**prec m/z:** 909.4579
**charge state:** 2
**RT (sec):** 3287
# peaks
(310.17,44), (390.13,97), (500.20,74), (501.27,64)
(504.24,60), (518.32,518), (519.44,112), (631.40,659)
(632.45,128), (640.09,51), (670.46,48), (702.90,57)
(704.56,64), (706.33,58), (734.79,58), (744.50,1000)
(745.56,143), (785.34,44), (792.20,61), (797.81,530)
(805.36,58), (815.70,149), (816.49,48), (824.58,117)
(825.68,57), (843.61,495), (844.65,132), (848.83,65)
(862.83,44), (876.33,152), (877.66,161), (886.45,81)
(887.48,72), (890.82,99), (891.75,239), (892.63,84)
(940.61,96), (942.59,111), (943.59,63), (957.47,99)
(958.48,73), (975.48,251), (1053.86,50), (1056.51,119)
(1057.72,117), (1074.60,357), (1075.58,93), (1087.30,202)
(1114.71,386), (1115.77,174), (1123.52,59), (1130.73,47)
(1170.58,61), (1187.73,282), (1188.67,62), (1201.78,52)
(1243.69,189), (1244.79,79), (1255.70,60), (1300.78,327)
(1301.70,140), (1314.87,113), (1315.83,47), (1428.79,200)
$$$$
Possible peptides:
1. AVADM[+15.9949]AEGDVVLLQNTR [99%]
Chemical formula: C75H128N22O28S | Monoisotopic mass: 1816.8989 Da | Precursor mass error: +1.3 ppm | Explained intensity: 71% | Bonds covered: 11 of 16 | Organism: Butyrivibrio fibrisolvens | Order not shown by the fragments: A1-V2, A3-M5, N15-R17
Peaks accounted for: 518.32 is y4; 631.40 is y5; 744.50 is y6; 843.61 is y7; 942.59 is y8; 1057.72 is y9; 1114.71 is y10; 1243.69 is y11; 1314.87 is y12; 824.58 is y15(2+); 504.24 is b5; 704.56 is b7; 876.33 is b9; 975.48 is b10; 1074.60 is b11; 1187.73 is b12; 1300.78 is b13; 1428.79 is b14; 815.70 is y15-18(2+); 957.47 is b10-18; 1056.51 is b11-18; 1170.58 is b12-17; 519.44 is y4 iso1; 632.45 is y5 iso1; 745.56 is y6 iso1; 844.65 is y7 iso1; 943.59 is y8 iso1; 1075.58 is b11 iso1; 1115.77 is y10 iso1; 1188.67 is b12 iso1; 1244.79 is y11 iso1; 1301.70 is b13 iso1; 1315.83 is y12 iso1

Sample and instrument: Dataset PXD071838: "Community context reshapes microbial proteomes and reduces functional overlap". Proteins were proteolysed with trypsin. Frag. method: CID. MS2 resolution: low (0.5 m/z tolerance).